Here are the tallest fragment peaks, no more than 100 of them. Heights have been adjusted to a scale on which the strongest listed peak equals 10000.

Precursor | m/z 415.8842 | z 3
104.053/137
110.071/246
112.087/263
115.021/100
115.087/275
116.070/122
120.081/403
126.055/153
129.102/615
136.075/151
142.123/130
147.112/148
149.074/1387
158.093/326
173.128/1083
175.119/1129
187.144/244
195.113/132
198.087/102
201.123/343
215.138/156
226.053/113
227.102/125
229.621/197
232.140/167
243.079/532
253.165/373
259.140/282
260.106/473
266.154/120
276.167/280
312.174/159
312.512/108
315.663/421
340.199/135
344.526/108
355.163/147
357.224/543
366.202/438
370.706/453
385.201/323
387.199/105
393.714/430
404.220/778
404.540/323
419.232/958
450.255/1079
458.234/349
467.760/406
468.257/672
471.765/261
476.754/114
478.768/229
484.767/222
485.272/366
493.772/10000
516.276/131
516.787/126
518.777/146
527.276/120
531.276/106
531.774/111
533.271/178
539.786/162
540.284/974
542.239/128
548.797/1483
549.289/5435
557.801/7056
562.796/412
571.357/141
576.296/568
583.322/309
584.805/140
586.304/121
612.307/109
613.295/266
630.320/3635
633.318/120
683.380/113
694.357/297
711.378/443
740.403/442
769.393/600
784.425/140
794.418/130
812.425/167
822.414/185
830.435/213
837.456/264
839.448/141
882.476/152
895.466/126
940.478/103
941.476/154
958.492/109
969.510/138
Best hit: MQSLRPEQTR (confidence 99%)
Molecular formula: C50H88N18O17S; Calculated monoisotopic mass: 1244.6296 Da; Cleavages seen: 9 of 9
Ion assignments: 175.119 is y(1)+; 276.167 is y(2)+; 404.220 is y(3)+; 533.271 is y(4)+; 630.320 is y(5)+; 315.663 is y(5)++; 393.714 is y(6)++; 450.255 is y(7)++; 493.772 is y(8)++; 557.801 is y(9)++; 260.106 is b(2)+; 158.093 is y(1)-NH3+; 259.140 is y(2)-NH3+; 387.199 is y(3)-NH3+; 612.307 is y(5)-H2O+; 613.295 is y(5)-NH3+; 769.393 is y(6)-NH3+; 385.201 is y(6)-NH3++; 882.476 is y(7)-NH3+; 969.510 is y(8)-NH3+; 484.767 is y(8)-H2O++; 548.797 is y(9)-H2O++; 549.289 is y(9)-NH3++; 243.079 is b(2)-NH3+; 173.128 is SL-CO internal; 201.123 is SL internal; 227.102 is PE internal; 355.163 is PEQ internal; 357.224 is SLR internal; 104.053 is Imm-M; 112.087 is Imm-R-NH3

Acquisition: Recorded for this sample: run type: standard. Fragmentation mode: HCD. Material: synthetic peptides.